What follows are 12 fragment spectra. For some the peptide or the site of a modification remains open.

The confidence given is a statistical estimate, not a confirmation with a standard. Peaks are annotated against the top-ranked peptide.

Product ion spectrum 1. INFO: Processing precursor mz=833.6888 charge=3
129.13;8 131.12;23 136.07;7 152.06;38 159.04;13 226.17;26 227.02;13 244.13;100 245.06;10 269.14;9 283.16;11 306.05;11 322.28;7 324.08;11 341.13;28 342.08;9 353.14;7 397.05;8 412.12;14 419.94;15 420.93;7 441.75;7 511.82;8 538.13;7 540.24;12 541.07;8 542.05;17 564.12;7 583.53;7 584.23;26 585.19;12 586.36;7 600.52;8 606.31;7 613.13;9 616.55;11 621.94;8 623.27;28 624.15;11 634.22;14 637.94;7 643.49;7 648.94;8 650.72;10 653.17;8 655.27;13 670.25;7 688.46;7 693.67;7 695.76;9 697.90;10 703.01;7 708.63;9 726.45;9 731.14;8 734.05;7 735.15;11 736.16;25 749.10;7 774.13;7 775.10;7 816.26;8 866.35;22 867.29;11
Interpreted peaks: no assignments
Suggested sequence: none found

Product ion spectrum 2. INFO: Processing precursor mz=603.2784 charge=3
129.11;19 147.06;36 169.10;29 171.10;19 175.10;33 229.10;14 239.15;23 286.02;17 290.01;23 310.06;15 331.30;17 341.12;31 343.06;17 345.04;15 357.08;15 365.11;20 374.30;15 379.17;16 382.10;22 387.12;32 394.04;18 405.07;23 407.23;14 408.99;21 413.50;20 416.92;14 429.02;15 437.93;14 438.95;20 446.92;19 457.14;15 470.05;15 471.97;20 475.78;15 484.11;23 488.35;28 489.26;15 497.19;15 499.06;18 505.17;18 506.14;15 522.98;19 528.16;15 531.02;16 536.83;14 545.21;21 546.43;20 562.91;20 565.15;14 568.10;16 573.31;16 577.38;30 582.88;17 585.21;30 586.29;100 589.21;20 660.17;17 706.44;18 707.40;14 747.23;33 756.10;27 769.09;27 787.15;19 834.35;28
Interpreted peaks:
175.10: y1
290.01: y2
382.10: b8-98^2+
387.12: y3
438.95: b9-98^2+
577.38: y11-18^2+
586.29: y11^2+
589.21: y5
660.17: y6
747.23: y7
834.35: y8
Suggested sequence: T[Phospho]PVASTHSISSATTPDR - 55%; else TPVAS[Phospho]THSISSATTPDR - 25%; else TPVASTHS[Phospho]ISSATTPDR - 15%; else TPVAST[Phospho]HSISSATTPDR - 5%
These differ only in where the modification sits.
Organism: Mus musculus

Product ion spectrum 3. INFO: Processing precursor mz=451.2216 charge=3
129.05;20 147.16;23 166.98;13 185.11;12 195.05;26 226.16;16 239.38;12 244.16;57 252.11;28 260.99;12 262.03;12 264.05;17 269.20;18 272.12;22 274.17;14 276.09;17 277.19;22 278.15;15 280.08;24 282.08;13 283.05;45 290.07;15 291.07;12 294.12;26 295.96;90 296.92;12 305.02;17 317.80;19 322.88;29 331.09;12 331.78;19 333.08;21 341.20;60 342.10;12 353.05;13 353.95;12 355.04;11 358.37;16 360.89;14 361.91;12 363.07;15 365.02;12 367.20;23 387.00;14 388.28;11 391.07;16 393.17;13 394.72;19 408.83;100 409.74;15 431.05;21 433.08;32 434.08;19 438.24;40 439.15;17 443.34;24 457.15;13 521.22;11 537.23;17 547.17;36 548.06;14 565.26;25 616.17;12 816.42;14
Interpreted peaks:
129.05: y1-18
147.16: y1
226.16: y2-18
244.16: y2
283.05: b5^2+
294.12: b2
331.78: b6^2+
341.20: y3
367.20: b7^2+
408.83: b8-98^2+
438.24: y4
537.23: a5
547.17: b5-18
548.06: b5-18 iso1
565.26: b5
816.42: b8-98
Suggested sequence: HRPSSPAT[Phospho]PPPK - 98%
Elemental formula: C56H91N18O19P; Precursor error: -1.2 ppm; Cleavages seen: 8 of 11; Organism: Mus musculus

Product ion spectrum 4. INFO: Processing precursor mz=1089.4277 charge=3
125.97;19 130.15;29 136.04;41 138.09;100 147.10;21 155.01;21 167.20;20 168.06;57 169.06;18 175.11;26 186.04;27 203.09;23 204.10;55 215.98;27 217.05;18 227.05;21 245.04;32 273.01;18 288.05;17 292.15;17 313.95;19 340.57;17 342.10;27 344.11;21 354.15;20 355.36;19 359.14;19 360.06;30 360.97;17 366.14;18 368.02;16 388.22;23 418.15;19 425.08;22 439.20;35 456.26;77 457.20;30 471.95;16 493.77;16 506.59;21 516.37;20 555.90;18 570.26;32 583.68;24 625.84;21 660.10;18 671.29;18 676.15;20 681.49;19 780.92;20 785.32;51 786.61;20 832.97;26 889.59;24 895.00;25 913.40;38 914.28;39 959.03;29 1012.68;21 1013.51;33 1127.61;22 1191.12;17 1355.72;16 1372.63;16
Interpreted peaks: no assignments
Suggested sequence: none found

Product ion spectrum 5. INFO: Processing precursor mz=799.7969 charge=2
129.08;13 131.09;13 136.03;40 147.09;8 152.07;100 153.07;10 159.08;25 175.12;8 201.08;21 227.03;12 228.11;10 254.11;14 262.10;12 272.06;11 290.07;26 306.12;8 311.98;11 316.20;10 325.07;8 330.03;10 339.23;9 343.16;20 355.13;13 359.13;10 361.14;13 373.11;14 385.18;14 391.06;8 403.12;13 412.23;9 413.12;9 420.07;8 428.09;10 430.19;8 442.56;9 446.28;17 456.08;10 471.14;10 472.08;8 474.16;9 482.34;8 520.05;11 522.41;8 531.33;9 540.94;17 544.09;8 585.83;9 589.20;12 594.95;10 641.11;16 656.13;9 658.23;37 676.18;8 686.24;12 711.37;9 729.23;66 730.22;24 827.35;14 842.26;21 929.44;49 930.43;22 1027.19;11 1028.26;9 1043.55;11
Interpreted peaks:
129.08: y1-18
131.09: a2
147.09: y1
159.08: b2
262.10: y2
343.16: b4-18
361.14: b4
391.06: y3
446.28: a5
456.08: b5-18
474.16: b5
520.05: y4
589.20: y5-98
641.11: b6
676.18: y6-98
Suggested sequence: ASSDLS[Phospho]IASS[Phospho]EEDK - 60%; else ASSDLS[Phospho]IAS[Phospho]SEEDK - 35%
These differ only in where the modification sits.
Organism: Mus musculus

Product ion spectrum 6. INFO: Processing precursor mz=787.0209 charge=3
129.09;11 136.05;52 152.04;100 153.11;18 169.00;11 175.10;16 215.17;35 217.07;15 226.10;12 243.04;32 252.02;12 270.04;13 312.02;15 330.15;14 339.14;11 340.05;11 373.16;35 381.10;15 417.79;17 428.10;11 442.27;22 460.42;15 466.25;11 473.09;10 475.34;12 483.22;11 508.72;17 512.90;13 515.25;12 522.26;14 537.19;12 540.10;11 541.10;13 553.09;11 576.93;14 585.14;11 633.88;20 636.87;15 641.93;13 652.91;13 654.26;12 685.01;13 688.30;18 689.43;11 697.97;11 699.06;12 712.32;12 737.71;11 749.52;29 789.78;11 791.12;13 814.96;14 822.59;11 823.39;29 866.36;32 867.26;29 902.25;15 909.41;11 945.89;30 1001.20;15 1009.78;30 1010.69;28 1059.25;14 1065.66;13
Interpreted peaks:
175.10: y1
215.17: a2
243.04: b2
373.16: y3
442.27: y4-98
540.10: y4
633.88: y11^2+
654.26: y6-98
685.01: y13-98^2+
749.52: y14-98^2+ or y20^3+
866.36: y16-98^2+
945.89: y18-98^2+
1059.25: y19^2+
Suggested sequence: LEESASFESLSPSSRPDS[Phospho]PTR - 90%
Elemental formula: C95H152N27O41P; Precursor error: +1.4 ppm; Cleavages seen: 5 of 20; Organism: Mus musculus

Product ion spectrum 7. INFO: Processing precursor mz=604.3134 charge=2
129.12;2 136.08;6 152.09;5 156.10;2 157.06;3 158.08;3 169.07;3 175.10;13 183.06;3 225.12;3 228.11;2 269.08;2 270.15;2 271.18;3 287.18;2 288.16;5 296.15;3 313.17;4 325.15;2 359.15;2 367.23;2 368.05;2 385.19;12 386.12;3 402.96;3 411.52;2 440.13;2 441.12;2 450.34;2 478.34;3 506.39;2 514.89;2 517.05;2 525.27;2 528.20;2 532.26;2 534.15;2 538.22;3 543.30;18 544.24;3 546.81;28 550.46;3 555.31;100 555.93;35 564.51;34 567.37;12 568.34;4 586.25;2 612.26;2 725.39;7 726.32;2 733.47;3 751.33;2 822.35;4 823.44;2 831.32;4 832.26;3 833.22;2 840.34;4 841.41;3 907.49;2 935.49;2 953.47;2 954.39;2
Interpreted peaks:
129.12: a1
157.06: y1-18
175.10: y1
271.18: y2-17
288.16: y2
368.05: b3-17
385.19: b3
386.12: b3 iso1
525.27: y5-18
543.30: y5
544.24: y5 iso1
555.31: precursor-98^2+
567.37: b5-98
568.34: b5-98 iso1
612.26: y6-98
725.39: y7-98
726.32: y7-98 iso1
751.33: b7-98
822.35: b8-98
831.32: b7-18
840.34: y8-98
841.41: y8-98 iso1
935.49: b9-98
953.47: y9-98
Suggested sequence: RIDIS[Phospho]PSALR - 98%
Elemental formula: C48H87N16O18P; Precursor error: +0.0 ppm; Cleavages seen: 4 of 9; Organism: Mus musculus

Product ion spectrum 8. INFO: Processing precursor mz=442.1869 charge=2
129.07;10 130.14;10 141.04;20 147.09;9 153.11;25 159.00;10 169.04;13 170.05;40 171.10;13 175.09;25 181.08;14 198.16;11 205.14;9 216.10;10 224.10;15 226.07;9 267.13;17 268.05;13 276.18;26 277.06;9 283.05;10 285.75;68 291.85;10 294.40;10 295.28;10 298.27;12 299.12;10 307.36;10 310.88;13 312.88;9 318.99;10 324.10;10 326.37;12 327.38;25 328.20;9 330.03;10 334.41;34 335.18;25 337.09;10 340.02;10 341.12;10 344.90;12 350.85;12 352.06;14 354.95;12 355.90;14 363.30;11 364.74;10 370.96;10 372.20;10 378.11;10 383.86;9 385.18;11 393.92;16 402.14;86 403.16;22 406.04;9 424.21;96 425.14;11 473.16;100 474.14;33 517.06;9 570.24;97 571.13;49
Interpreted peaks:
175.09: y1
198.16: b3-18
216.10: b3
276.18: y2
402.14: y4-98
403.16: y4-98 iso1
473.16: y5-98
474.14: y5-98 iso1
570.24: y6-98
Suggested sequence: GGTPAGS[Phospho]TR - 90%; else GGTPAGST[Phospho]R - 5%
These differ only in where the modification sits.
Elemental formula: C31H55N12O16P; Precursor error: -0.5 ppm; Cleavages seen: 3 of 8; Organism: Mus musculus

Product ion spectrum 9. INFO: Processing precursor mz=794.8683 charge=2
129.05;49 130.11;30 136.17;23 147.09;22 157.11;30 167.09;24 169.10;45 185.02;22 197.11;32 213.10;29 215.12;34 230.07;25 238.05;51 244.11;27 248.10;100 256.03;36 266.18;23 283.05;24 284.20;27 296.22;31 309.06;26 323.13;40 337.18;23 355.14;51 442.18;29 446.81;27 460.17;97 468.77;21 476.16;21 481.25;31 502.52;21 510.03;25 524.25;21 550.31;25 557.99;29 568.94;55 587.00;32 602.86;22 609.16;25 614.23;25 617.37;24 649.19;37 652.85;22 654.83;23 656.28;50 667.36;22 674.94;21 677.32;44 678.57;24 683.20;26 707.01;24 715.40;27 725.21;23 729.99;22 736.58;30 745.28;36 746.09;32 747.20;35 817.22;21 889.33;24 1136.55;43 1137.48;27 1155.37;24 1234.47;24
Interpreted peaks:
129.05: y1-18
147.09: y1
169.10: a2
197.11: b2
230.07: y2-18
248.10: y2
256.03: a3
266.18: b3-18
284.20: b3
337.18: b4-18
355.14: b4
442.18: y4-18
460.17: y4
481.25: a6
656.28: y6
1136.55: y11-98
1137.48: y10
1234.47: y11
Suggested sequence: VPSAPGQES[Phospho]PVPDTK - 99%
Elemental formula: C65H106N17O27P; Precursor error: +2.4 ppm; Cleavages seen: 8 of 14; Organism: Mus musculus

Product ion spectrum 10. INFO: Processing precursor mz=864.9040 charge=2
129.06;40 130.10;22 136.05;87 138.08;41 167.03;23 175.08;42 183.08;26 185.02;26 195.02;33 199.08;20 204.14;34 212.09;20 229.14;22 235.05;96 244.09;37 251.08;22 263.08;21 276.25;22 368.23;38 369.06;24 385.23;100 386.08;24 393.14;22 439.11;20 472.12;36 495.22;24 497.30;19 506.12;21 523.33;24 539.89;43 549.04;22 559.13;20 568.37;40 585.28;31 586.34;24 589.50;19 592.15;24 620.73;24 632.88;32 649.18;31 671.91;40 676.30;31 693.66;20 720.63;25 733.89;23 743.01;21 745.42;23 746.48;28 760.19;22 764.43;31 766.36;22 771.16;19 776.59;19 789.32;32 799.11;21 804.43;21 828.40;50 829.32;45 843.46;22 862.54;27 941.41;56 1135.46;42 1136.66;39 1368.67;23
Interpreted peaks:
175.08: y1
235.05: a2
263.08: b2
368.23: y3-17
385.23: y3
386.08: y3 iso1
539.89: y8^2+
568.37: y9^2+
585.28: y5
632.88: y10^2+
676.30: y11^2+
733.89: y12^2+
828.40: y6
941.41: y7
1135.46: y9
Suggested sequence: YVDSEGHLY[Phospho]TVPIR - 95%
Elemental formula: C75H114N19O26P; Precursor error: +0.8 ppm; Cleavages seen: 10 of 13; Organism: Mus musculus

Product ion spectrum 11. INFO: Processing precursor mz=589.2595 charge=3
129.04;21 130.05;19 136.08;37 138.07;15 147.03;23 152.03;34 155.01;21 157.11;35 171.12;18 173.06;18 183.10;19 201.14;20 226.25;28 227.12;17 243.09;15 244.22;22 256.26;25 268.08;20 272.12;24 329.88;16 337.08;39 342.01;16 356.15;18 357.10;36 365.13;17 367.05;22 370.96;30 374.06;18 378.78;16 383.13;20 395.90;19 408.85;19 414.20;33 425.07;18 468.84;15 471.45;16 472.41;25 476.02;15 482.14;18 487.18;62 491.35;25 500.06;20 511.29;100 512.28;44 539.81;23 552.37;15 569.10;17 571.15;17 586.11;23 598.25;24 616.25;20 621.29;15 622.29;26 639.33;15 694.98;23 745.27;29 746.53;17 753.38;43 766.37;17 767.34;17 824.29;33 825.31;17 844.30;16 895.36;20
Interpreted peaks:
129.04: y1-18
147.03: y1
243.09: y2-17
256.26: y5^2+
357.10: y3
383.13: b3
414.20: y4
511.29: y5
512.28: y5 iso1
569.10: b5
586.11: b6-98
621.29: y6-18
622.29: y6-17
639.33: y6
753.38: y7
Suggested sequence: S[Phospho]QSGEDESLNQPGPIK - 70%; else SQS[Phospho]GEDESLNQPGPIK - 20%; else SQSGEDES[Phospho]LNQPGPIK - 5%
These differ only in where the modification sits.
Organism: Mus musculus

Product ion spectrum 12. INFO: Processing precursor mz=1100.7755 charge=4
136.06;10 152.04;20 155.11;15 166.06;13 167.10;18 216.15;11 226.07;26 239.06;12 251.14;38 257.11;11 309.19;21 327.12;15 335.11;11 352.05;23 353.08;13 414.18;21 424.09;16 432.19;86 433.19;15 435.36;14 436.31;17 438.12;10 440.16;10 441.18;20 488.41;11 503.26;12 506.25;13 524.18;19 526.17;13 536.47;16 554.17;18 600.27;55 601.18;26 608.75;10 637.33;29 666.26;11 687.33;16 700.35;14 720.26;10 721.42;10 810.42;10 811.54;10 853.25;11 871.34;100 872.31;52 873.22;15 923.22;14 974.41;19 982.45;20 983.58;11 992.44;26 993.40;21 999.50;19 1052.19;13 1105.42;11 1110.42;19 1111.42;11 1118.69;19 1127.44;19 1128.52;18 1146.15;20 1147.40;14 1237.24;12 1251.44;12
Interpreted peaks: no assignments
Suggested sequence: no peptide assigned

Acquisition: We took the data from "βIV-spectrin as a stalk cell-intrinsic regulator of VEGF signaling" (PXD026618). The sample derives from Mus musculus. The study asks how the cytoskeletal protein betaIV-spectrin regulates sprouting angiogenesis and VEGF receptor 2 signaling. Proteomes and phosphoproteomes of control and betaIV-spectrin knockdown (shRNA) mouse embryonic endothelial cells were compared by label-free LC-MS/MS. Measurements were performed with Orbitrap Fusion Lumos as the instrument. The fragment scans are low resolution (about ±0.5 m/z).